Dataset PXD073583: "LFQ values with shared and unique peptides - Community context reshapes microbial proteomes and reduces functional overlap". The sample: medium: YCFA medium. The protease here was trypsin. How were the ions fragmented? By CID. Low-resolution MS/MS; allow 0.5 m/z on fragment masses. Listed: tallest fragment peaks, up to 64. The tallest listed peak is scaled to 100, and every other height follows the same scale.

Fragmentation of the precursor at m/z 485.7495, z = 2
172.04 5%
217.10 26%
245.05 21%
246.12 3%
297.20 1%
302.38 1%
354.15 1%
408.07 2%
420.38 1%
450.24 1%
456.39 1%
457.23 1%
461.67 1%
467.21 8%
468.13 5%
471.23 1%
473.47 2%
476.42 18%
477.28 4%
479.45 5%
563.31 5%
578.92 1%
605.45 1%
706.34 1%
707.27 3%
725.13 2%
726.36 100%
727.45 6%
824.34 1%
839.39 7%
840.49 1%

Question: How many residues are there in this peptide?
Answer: Residues: 8.

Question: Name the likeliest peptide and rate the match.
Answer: MIYSTEVK
Match confidence: high, 98%

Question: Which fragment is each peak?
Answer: 726.36 -> y6 | 217.10 -> a2 | 245.05 -> b2 | 467.21 -> a4 | 839.39 -> y7 | 727.45 -> y6 M+1 | 563.31 -> y5 | 707.27 -> b6-18 | 408.07 -> b3 | 840.49 -> y7 M+1

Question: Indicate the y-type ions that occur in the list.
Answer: y5, y6 and y7.

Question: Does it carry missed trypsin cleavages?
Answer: Zero missed sites.

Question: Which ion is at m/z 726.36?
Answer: It is y6 at m/z 726.36: the last 6 residues (YSTEVK), charge 1+.

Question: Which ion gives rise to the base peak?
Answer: Identity of m/z 726.36: y6 - the last 6 residues (YSTEVK), charge 1+.